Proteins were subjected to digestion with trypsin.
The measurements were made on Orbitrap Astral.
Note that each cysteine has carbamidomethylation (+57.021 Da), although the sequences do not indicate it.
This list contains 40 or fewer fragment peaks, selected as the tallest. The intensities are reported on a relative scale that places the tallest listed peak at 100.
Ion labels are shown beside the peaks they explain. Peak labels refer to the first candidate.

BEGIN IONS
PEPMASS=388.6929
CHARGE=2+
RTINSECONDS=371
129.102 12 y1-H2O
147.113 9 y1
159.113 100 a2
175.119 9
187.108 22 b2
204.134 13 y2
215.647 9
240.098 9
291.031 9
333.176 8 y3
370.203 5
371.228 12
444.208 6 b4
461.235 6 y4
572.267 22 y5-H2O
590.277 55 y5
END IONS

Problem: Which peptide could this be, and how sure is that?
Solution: SVEQEGK
Posterior probability: 0.99
Other candidates: -

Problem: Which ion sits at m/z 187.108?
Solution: The identity of the m/z 187.108 peak is b2: the first 2 residues (SV), charge 1+.

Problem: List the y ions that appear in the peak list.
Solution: y1, y2, y3, y4 and y5.

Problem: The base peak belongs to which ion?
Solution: m/z 159.113 is assigned as a2, that is, the first 2 residues (SV), charge 1+, minus CO.

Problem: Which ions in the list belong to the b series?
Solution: b2 and b4.